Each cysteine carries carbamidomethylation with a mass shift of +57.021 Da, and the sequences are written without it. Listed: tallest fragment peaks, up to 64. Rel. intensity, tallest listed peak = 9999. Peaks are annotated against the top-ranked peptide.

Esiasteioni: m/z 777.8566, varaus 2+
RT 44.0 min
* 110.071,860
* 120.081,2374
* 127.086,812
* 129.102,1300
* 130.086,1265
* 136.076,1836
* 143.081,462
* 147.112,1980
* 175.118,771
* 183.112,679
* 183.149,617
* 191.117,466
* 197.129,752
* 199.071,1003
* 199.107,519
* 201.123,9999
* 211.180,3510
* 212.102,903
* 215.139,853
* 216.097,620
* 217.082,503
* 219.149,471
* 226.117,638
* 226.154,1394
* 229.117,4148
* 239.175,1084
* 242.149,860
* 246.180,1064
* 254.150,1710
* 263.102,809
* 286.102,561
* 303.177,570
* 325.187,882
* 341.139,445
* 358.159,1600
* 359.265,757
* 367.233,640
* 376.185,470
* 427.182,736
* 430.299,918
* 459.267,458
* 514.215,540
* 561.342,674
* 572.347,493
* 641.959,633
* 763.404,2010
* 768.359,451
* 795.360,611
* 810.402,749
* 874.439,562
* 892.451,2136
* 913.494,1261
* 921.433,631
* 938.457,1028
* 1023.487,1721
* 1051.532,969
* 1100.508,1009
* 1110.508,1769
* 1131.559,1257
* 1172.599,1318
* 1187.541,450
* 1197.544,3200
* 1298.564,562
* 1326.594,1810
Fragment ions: 147.112 y1 +K | 246.180 y2 +V | 359.265 y3 +L | 430.299 y4 +A | 561.342 y5 +M | 763.404 y7 +SD | 892.451 y8 +E | 1023.487 y9 +M | 1110.508 y10 +S | 1197.544 y11 +S | 1326.594 y12 +E | 229.117 b2 +DI | 358.159 b3 +E | 129.102 y1-H2O | 130.086 y1-NH3 | 874.439 y8-H2O | 427.182 b4-H2O | 514.215 b5-H2O | 201.123 a2 | 199.071 ES-H2O internal | 217.082 ES internal
Proposed peptides:
#1 DIESSMESDMALVK, probability 0.99
Modifications: none
Formula: C63H107N15O26S2
Precursor mass error: +2.1 ppm
Intensity explained: 51%
Backbone bonds with an ion: 11 of 13
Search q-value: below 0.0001
Protein's organism: Canis lupus

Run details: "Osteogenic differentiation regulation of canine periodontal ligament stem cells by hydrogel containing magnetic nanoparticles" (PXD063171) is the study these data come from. Sample from Canis lupus lupus. The proteins had been digested by trypsin. The measurements were made on Q Exactive.